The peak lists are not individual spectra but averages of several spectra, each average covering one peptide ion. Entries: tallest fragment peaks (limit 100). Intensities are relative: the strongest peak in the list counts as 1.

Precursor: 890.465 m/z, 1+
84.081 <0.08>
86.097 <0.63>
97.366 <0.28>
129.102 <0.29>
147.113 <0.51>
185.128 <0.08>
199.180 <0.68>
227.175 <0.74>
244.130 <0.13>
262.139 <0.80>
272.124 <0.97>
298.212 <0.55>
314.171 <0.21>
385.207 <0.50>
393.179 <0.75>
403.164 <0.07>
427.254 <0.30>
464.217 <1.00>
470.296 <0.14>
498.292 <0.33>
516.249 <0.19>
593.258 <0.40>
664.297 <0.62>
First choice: LIAEAMDK
Confidence: firm
Modifications: none; Theoretical neutral mass: 889.4579 Da; Matched intensity: 95%; Organism: Escherichia coli
Labelled peaks: K-NH3 immonium at 84.081, L/I immonium at 86.097, y1-H2O at 129.102, y1 at 147.113, int. IA at 185.128, a2 at 199.180, b2 at 227.175, y2-H2O at 244.130, y2 at 262.139, int. AEA at 272.124, b3 at 298.212, int. IAE at 314.171, int. IAEA at 385.207, y3 at 393.179, int. AEAM at 403.164, b4 at 427.254, y4 at 464.217, a5 at 470.296, b5 at 498.292, y5 at 593.258, y6 at 664.297

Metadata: The sample analysed here came from Escherichia coli. Frag. method: HCD.